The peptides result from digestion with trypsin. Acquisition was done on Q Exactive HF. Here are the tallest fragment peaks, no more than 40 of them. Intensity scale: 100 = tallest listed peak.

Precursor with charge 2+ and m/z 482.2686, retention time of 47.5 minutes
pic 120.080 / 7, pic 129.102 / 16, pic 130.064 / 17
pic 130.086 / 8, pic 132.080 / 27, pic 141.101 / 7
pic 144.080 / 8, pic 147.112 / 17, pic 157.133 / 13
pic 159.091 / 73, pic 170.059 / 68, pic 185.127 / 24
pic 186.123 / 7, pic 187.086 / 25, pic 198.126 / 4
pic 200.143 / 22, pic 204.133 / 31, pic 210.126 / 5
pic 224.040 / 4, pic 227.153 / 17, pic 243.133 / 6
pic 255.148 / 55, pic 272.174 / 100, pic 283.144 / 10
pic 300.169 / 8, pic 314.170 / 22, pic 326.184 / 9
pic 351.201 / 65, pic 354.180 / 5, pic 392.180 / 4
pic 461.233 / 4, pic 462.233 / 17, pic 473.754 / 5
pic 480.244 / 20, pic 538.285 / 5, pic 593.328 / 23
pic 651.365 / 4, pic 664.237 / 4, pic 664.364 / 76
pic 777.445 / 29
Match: WIALEFGK [99%]
Modified residues: none | Precursor mass error: +0.1 ppm | Matched intensity: 65% | Backbone bonds with an ion: 7 of 7 | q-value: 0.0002 | Order not fixed by the main ion series: none
Assignments: 147.112 y1; 204.133 y2; 351.201 y3; 480.244 y4; 593.328 y5; 664.364 y6; 777.445 y7; 300.169 b2; 129.102 y1-H2O; 130.086 y1-NH3; 186.123 y2-H2O; 462.233 y4-H2O; 272.174 a2; 473.754 p-NH3++; 157.133 int(IA-CO); 185.127 int(IA); 243.133 int(LE); 314.170 int(ALE); 120.080 immonium F; 159.091 immonium W